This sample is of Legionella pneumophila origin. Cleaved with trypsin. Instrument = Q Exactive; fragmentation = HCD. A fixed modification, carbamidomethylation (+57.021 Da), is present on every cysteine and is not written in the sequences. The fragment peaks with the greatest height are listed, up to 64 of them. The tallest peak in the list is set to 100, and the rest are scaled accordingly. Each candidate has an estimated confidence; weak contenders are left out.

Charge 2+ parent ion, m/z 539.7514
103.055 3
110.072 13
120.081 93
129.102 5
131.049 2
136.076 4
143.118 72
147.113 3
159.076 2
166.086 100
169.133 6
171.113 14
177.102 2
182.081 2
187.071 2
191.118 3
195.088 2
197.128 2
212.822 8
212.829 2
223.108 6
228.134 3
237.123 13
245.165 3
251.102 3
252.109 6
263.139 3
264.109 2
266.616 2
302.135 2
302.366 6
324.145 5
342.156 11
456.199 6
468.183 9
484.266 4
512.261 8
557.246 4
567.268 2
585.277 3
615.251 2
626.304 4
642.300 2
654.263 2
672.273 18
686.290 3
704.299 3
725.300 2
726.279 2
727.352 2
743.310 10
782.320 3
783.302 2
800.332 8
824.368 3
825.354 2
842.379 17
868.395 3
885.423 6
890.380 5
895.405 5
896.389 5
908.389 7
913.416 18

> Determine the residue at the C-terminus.
F, phenylalanine.

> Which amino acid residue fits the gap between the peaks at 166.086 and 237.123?
The gap amounts to 71.037; the matching residue is alanine (A) at residue mass 71.037.

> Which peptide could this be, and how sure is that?
GIGFHNTDAF
Reliability: almost certain, 99%
Other possibilities: none found

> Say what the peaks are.
  166.086 y1
  120.081 immonium F
  143.118 a2
  913.416 b9
  842.379 b8
  171.113 b2
  237.123 y2
  110.072 immonium H
  342.156 internal-GFH
  468.183 internal-HNTD
  512.261 b5
  908.389 y8
  252.109 internal-HN
  885.423 a9
  456.199 internal-GFHN
  890.380 y8-18
  895.405 b9-18
  896.389 b9-17
  626.304 b6
  484.266 a5
  824.368 b8-18
  686.290 y6-18
  704.299 y6
  228.134 b3
  187.071 internal-DA
  727.352 b7
  159.076 internal-DA-28
  825.354 b8-17

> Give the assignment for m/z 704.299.
Assignment for m/z 704.299: y6, i.e. the last 6 residues (HNTDAF), charge 1+.

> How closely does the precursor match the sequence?
The error is +0.3 ppm, given a calculated m/z of 539.7513.